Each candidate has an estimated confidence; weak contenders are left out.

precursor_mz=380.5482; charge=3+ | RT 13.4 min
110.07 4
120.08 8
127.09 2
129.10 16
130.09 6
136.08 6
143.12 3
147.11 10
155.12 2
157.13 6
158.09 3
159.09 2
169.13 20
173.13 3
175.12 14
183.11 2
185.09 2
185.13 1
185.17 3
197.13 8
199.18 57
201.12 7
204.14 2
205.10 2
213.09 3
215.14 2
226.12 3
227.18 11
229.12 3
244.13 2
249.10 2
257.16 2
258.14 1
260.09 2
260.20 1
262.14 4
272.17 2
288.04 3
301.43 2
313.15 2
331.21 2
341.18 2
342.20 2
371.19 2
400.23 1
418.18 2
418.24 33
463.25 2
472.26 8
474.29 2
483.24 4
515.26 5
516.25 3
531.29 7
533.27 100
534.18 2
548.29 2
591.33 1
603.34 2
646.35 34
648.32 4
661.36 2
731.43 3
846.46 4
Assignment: PVPDKELVDK (98%)
PTMs: none | Chemical formula: C51H86N12O17 | Share of listed intensity explained: 19% | Bond coverage: 7 of 9 | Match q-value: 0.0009 | Protein match: Apolipoprotein A-II (apoa2, B3DFP9) | Position in protein: 23-32 | Taxon: Danio rerio | Cleavage: one end was not made by the enzyme
Fragment annotation:
110.07 4 ?
120.08 8 ?
127.09 2 ?
129.10 16 y1-H2O
130.09 6 y1-NH3
136.08 6 ?
143.12 3 ?
147.11 10 y1
155.12 2 ?
157.13 6 ?
158.09 3 ?
159.09 2 ?
169.13 20 a2
173.13 3 ?
175.12 14 ?
183.11 2 ?
185.09 2 ?
185.13 1 ?
185.17 3 ?
197.13 8 b2
199.18 57 ?
201.12 7 ?
204.14 2 ?
205.10 2 ?
213.09 3 ?
215.14 2 ?
226.12 3 ?
227.18 11 ?
229.12 3 ?
244.13 2 y2-H2O
249.10 2 ?
257.16 2 ?
258.14 1 ?
260.09 2 ?
260.20 1 ?
262.14 4 y2
272.17 2 ?
288.04 3 ?
301.43 2 ?
313.15 2 ?
331.21 2 ?
341.18 2 ?
342.20 2 ?
371.19 2 ?
400.23 1 ?
418.18 2 ?
418.24 33 ?
463.25 2 y8-H2O^2
472.26 8 y8^2
474.29 2 y4
483.24 4 ?
515.26 5 ?
516.25 3 ?
531.29 7 ?
533.27 100 ?
534.18 2 ?
548.29 2 ?
591.33 1 ?
603.34 2 y5
646.35 34 ?
648.32 4 ?
661.36 2 ?
731.43 3 y6
846.46 4 y7

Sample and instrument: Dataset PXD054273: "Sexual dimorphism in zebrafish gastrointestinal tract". organism=Danio rerio. Enzyme used for proteolysis: trypsin. Mass spectrometer Q Exactive HF, fragmentation HCD.